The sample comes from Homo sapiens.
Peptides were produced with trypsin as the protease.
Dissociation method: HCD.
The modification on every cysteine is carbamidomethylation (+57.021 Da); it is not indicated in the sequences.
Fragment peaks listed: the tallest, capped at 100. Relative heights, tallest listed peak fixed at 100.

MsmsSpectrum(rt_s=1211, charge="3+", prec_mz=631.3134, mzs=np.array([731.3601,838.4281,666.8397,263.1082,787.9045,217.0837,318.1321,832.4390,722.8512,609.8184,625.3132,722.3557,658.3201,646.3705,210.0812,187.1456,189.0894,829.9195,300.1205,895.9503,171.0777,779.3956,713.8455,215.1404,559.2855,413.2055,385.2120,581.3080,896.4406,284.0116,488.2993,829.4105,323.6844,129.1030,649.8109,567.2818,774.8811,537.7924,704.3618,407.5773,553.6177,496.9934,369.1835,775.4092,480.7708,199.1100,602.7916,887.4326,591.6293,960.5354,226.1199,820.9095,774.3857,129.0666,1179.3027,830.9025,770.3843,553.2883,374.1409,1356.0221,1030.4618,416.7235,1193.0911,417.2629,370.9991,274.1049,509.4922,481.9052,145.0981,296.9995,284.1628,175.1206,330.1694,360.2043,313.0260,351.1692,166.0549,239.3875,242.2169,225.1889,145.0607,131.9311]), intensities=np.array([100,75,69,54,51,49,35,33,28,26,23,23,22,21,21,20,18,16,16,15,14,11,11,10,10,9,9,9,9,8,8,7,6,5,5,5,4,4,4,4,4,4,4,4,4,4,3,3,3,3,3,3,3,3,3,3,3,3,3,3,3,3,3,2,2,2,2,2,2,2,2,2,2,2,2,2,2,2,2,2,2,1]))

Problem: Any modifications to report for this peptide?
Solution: None to report.

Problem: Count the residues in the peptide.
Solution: The peptide has 18 residues.

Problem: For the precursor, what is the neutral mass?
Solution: Neutral mass: 1890.918 Da; formula: (m/z − 1.00728) × 3.

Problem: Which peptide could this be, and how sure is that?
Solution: TDTLENGSNKGESAANRK, confident

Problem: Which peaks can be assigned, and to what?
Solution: y1-H2O+ 129.10, int GS 145.06, int TL-CO 187.15, a2+ 189.09, int TL 215.14, b2+ 217.08, int GES 274.10, b3-H2O+ 300.12, b3+ 318.13, y6++ 323.68, int DTL 330.17, b4-H2O+ 413.21, y8++ 416.72, y3+ 417.26, y9++ 480.77, y4+ 488.30, y10++ 537.79, y16+++ 559.29, y11++ 581.31, y12++ 609.82, p-H2O+++ 625.31, y6+ 646.37, y13-NH3++ 658.32, y13++ 666.84, y14-H2O++ 722.36, y14-NH3++ 722.85, y14++ 731.36, y7+ 775.41, y15-NH3++ 779.40, y15++ 787.90, y16-NH3++ 829.92, y8+ 832.44, y16++ 838.43, y17-NH3++ 887.43, y17++ 895.95, y9+ 960.54